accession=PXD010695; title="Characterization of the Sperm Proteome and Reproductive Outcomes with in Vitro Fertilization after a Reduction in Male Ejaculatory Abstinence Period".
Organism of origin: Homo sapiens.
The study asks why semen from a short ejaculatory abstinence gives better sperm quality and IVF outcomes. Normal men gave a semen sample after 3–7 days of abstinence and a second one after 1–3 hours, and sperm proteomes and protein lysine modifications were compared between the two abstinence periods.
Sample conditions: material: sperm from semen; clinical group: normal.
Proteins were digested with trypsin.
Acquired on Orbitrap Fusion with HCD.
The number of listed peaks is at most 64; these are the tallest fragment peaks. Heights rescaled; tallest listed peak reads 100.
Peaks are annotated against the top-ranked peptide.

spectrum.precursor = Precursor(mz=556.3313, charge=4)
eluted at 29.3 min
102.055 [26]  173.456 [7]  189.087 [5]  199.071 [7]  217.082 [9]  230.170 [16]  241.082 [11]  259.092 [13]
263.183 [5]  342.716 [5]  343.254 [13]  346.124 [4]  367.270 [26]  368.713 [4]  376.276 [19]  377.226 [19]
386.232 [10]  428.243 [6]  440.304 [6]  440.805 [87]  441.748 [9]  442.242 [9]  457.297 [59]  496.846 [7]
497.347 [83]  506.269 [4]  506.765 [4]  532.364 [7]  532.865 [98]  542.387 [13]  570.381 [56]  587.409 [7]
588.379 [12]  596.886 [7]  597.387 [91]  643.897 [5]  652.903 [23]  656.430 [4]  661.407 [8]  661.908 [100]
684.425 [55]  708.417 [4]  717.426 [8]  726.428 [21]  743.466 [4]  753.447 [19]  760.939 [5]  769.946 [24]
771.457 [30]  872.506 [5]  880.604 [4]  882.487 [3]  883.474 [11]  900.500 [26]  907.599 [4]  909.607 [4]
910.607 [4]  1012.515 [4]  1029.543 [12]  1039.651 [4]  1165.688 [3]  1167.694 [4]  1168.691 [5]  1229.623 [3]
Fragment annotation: 102.055: Imm-E | 189.087: int. SE-CO | 199.071: int. SE-H2O | 217.082: int. SE | 230.170: intact tag | 241.082: int. EE-H2O | 259.092: int. EE | 343.254: b1 | 346.124: int. SEE | 367.270: y2 2+ | 376.276: y1 | 440.805: y3 2+ | 457.297: b2 | 497.347: y4 2+ | 532.865: y5 2+ | 542.387: a3 | 570.381: b3 | 588.379: y6-H2O 2+ | 597.387: y6 2+ | 652.903: y7-H2O 2+ | 656.430: a4 | 661.908: y7 2+ | 684.425: b4 | 717.426: y8-H2O 2+ | 726.428: y8 2+ | 743.466: a5 | 753.447: b5-H2O | 760.939: y9-H2O 2+ | 769.946: y9 2+ | 771.457: b5 | 872.506: a6 | 880.604: y3 | 882.487: b6-H2O | 883.474: b6-NH3 | 900.500: b6 | 1012.515: b7-NH3 | 1029.543: b7 | 1229.623: b9
Ranked matches: {"[TMT6plex]-INLNSEEEALFK[TMT6plex]K[TMT6plex]": "99%"}
Chemical formula: C92[13C]12H171N20[15N]3O29
Calculated monoisotopic mass: 2221.2927 Da
Mass error: +1.5 ppm
Cleavages seen: 12 of 12
Protein's organism: Homo sapiens
Order taken from the database: none